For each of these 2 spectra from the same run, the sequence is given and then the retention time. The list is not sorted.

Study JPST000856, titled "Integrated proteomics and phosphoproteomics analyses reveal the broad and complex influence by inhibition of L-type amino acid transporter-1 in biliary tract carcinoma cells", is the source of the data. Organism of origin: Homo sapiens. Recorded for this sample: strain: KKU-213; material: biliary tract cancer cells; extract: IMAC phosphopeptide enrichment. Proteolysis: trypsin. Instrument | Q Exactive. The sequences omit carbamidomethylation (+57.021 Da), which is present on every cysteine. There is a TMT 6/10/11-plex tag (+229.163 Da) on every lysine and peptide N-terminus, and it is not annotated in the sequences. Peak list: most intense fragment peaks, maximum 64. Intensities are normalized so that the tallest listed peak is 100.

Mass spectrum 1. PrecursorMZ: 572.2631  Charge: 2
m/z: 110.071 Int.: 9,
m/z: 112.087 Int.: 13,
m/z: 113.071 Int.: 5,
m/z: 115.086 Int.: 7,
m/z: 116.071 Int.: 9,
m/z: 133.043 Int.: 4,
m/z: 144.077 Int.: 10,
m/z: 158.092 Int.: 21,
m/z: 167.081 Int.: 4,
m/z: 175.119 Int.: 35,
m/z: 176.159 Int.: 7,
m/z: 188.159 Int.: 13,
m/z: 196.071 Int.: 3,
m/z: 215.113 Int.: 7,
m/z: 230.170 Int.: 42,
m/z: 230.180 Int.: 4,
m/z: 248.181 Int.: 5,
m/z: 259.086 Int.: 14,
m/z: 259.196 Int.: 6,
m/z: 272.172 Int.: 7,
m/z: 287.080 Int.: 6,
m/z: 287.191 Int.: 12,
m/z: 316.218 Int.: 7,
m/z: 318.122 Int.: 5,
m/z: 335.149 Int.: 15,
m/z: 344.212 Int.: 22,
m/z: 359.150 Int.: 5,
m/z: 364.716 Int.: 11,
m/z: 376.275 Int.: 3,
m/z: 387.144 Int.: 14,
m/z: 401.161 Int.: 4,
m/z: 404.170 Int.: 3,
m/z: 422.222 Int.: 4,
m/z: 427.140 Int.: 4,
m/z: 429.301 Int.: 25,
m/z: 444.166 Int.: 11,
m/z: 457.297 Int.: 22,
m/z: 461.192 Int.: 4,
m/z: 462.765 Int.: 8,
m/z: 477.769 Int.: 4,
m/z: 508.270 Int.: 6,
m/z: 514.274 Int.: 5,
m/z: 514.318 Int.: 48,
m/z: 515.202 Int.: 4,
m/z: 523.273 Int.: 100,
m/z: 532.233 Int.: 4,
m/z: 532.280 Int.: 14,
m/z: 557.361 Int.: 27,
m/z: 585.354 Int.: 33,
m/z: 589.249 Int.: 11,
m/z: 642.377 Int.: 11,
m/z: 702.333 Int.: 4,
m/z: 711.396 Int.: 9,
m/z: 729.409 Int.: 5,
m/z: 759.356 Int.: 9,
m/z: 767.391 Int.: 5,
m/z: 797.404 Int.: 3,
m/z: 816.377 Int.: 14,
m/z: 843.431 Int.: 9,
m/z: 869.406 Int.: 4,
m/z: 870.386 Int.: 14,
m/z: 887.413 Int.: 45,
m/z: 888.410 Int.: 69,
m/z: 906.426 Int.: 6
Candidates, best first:
  GGLGAGS[Phospho]CR [99%]
Peak assignments: 175.119 y1, 335.149 y2, 287.191 b1, 344.212 b2, 457.297 b3, 514.318 b4, 585.354 b5, 642.377 b6, 158.092 y1-17, 318.122 y2-17, 404.170 y3-98, 461.192 y4-98, 532.233 y5-98, 589.249 y6-98, 702.333 y7-98, 759.356 y8-98, 711.396 b7-98, 259.196 a1, 316.218 a2, 429.301 a3, 557.361 a5, 523.273 prec-98^2+, 112.087 imm(R-17), 133.043 imm(C(cam)), 230.170 cleaved tag
Elution time: 35.2 minutes

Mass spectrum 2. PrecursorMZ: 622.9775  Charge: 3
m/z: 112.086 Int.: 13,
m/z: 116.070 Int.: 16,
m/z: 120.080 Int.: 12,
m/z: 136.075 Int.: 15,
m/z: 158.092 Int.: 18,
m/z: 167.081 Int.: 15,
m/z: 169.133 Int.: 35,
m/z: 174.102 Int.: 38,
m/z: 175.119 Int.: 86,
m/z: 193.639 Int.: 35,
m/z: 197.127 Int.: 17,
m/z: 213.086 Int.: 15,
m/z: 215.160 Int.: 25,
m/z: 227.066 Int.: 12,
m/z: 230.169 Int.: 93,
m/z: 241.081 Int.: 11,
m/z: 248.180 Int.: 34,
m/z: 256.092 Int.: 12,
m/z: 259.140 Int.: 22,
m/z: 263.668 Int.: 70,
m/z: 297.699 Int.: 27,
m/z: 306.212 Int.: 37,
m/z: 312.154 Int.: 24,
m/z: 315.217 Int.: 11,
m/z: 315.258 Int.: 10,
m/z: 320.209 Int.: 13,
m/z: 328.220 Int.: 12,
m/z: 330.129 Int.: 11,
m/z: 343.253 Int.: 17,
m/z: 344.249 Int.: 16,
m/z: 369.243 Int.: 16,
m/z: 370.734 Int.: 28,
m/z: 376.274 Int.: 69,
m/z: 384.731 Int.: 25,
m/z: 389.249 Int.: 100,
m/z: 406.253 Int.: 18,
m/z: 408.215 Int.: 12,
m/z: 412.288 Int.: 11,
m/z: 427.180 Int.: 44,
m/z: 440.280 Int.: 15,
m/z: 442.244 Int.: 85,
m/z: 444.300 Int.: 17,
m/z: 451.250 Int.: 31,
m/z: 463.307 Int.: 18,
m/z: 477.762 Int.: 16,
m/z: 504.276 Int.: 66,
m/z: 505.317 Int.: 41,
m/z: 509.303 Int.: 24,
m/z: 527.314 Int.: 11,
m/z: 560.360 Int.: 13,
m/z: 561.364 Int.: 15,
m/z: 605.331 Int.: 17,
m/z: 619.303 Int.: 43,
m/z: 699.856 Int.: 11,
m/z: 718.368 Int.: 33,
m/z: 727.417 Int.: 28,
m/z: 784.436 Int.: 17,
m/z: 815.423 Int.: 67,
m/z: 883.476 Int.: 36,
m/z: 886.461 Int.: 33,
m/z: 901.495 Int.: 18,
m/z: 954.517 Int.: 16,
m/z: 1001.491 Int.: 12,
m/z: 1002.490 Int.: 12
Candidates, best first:
  RAS[Phospho]LEDAPVDDLTR [99%]
Peak assignments: 175.119 y1, 389.249 y3, 504.276 y4, 619.303 y5, 718.368 y6, 815.423 y7, 408.215 y7^2+, 886.461 y8, 1001.491 y9, 193.639 b1^2+, 158.092 y1-17, 259.140 y2-17, 440.280 b2-17, 263.668 b3-98^2+, 320.209 b4-98^2+, 384.731 b5-98^2+, 883.476 b6-98, 442.244 b6-98^2+, 954.517 b7-98, 477.762 b7-98^2+, 169.133 internal PV-28, 197.127 internal PV, 312.154 internal PVD, 330.129 internal VDD, 427.180 internal PVDD, 112.086 imm(R-17), 230.169 cleaved tag, 1002.490 y9 isotope
Elution time: 60.5 minutes